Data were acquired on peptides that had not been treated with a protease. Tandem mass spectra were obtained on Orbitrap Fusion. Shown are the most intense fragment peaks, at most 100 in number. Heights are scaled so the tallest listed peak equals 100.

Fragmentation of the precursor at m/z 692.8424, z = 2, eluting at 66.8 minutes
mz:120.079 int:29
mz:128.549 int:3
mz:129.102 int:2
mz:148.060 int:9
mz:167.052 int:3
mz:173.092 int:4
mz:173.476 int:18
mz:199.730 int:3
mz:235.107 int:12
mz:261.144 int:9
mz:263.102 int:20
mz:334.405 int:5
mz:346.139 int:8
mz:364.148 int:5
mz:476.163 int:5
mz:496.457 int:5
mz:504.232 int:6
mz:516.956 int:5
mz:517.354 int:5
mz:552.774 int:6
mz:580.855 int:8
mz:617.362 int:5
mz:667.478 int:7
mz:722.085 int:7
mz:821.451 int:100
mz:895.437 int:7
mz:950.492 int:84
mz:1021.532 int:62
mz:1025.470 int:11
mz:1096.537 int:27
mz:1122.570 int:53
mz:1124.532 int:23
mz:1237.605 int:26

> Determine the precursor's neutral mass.
With 1.00728 as the proton mass, (m/z − 1.00728) × 2 = 1383.670 Da.

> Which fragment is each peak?
y7 821.451; y8 950.492; y9 1021.532; y10 1122.570; immonium F 120.079; a10 1096.537; b11 1237.605; b10 1124.532; b2 263.102; a2 235.107; b9 1025.470; y2 261.144; y1 148.060; b3-H2O 346.139; b9-H2O++ 504.232; b3 364.148; y5 617.362; internal TA 173.092

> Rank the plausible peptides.
FDTAEGFRTVLE - confident, 99%